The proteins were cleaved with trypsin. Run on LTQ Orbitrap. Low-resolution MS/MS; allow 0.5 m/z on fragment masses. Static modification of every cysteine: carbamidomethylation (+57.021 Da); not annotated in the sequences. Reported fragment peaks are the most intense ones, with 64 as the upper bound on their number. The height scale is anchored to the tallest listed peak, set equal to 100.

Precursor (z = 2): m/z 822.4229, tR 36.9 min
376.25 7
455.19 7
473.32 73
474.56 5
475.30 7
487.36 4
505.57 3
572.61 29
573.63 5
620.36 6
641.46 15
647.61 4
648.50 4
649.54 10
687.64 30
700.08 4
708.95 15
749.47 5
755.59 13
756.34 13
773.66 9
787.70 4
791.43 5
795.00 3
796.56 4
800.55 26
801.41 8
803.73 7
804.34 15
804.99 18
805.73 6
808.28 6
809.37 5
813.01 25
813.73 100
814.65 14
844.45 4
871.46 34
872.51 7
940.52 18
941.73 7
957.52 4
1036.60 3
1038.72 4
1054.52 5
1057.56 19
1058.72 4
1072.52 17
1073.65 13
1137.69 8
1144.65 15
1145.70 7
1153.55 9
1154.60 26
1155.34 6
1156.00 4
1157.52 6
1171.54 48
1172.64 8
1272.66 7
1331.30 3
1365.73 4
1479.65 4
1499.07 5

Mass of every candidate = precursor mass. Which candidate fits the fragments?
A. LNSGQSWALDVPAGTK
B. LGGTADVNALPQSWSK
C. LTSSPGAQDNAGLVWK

The answer is A.

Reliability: 99%
Ion assignments:
376.25	y4
473.32	y5 +P
687.64	y7 +DV
800.55	y8 +L
871.46	y9 +A
1057.56	y10 +W
1144.65	y11 +S
1272.66	y12 +Q
708.95	y14++ +SG
773.66	b7
844.45	b8 +A
957.52	b9 +L
1072.52	b10 +D
1171.54	b11 +V
755.59	b7-H2O
756.34	b7-NH3
940.52	b9-NH3
1054.52	b10-H2O
1153.55	b11-H2O
1154.60	b11-NH3
1479.65	b15-H2O
572.61	y6 or y11++
813.73	parent-H2O++
801.41	y8 isotope
872.51	y9 isotope
1058.72	y10 isotope
1073.65	b10 isotope
1145.70	y11 isotope
1172.64	b11 isotope